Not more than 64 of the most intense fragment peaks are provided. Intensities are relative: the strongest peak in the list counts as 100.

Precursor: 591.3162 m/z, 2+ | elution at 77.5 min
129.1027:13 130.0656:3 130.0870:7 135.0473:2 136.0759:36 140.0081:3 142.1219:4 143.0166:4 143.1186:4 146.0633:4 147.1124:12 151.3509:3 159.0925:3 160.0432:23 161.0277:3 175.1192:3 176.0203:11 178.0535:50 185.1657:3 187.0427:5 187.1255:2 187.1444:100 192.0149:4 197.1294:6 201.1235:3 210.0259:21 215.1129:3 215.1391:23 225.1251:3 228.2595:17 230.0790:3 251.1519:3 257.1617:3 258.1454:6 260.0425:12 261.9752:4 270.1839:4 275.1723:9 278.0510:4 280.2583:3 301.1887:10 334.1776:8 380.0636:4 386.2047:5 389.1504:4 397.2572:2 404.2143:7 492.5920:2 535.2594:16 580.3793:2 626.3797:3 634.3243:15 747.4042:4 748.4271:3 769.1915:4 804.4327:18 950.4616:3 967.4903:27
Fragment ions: {"y1-H2O": 129.10, "y1-NH3": 130.09, "Y immonium": 136.08, "y1": 147.11, "a2": 187.14, "b2-H2O": 197.13, "b2": 215.14, "y2-H2O": 257.16, "y2-NH3": 258.15, "internal GLV": 270.18, "y2": 275.17, "internal LYG": 334.18, "y3-H2O": 386.20, "internal MEQ": 389.15, "y3": 404.21, "y4": 535.26, "y5": 634.32, "y6": 747.40, "y7": 804.43, "y8-NH3": 950.46, "y8": 967.49}
Rank 1: TLYGLVMEQK, almost certain, 99%
Molecular formula: C53H88N12O16S
Theoretical neutral mass: 1180.6162 Da
Matched intensity: 57%
Neutral mass: 1180.618 Da
Order not shown by the fragments: T1-L2

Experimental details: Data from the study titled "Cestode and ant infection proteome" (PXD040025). Origin (species): Temnothorax nylanderi. The study asks how the cestode Anomotaenia brevis changes its ant intermediate host Temnothorax nylanderi, which lives longer and changes behaviour and colour when infected. Haemolymph proteomes of infected ants and uninfected ants were compared to find parasite-secreted proteins and shifts in host proteins. Proteins were proteolysed with trypsin. Acquisition details: instrument Q Exactive HF, fragmentation HCD.